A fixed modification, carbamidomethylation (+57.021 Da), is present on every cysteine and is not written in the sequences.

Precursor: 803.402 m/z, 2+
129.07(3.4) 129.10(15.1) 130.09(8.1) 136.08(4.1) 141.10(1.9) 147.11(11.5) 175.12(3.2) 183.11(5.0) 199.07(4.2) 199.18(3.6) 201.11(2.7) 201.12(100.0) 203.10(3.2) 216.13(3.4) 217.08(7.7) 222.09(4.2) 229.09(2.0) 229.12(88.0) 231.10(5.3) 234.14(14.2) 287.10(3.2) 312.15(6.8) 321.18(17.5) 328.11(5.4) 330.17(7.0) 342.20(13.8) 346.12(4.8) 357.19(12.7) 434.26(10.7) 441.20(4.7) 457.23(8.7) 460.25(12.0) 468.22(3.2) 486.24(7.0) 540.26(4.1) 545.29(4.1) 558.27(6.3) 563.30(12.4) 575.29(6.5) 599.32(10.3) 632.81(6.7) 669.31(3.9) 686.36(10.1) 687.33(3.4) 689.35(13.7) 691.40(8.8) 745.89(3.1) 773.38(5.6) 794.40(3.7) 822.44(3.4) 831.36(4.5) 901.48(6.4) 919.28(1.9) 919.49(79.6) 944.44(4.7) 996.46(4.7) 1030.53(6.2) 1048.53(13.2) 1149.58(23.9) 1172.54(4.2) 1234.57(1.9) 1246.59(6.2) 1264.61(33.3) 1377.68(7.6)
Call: DLLDTEPMKELSSK
Assignment confidence: 0.99
Modifications: none
Elemental formula: C68H116N16O26S
Theoretical neutral mass: 1604.7967 Da
Matched intensity: 91%
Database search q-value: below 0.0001
From protein: Serine/threonine-protein kinase 31 (Stk31, Q99MW1)
Protein positions: 730-743
Protein's organism: Mus musculus
Measured neutral mass: 1604.789 Da
Fragment matches: y(1) (147.11), y(2) (234.14), y(3) (321.18), y(4) (434.26), y(5) (563.30), y(6) (691.40), y(7) (822.44), y(8) (919.49), y(8)²⁺ (460.25), y(9) (1048.53), y(10) (1149.58), y(10)²⁺ (575.29), y(11) (1264.61), y(11)²⁺ (632.81), y(12) (1377.68), y(12)²⁺ (689.35), y(13)²⁺ (745.89), b(2) (229.12), b(3) (342.20), b(4) (457.23), b(5) (558.27), b(10) (1172.54), y(1)-H2O (129.10), y(1)-NH3 (130.09), y(2)-H2O (216.13), y(5)-H2O (545.29), y(8)-H2O (901.48), y(9)-H2O (1030.53), y(11)-H2O (1246.59), b(5)-H2O (540.26), b(6)-H2O (669.31), a(2) (201.12), prec-H2O²⁺ (794.40), DT-H2O internal (199.07), TE-CO internal (203.10), DT internal (217.08), TE internal (231.10), LDT-H2O internal (312.15), DTE-H2O internal (328.11), LDT internal (330.17), DTE internal (346.12), PMK internal (357.19), EPMK internal (486.24), PMKEL internal (599.32), PMKELS internal (686.36)

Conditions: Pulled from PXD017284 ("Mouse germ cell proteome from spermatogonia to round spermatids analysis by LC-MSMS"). Sample from Mus musculus. The sample: material: male germ cells; time: round spermatids; fraction: fraction 1. Proteins were proteolysed with trypsin. Instrument: Q Exactive HF; fragmentation: HCD.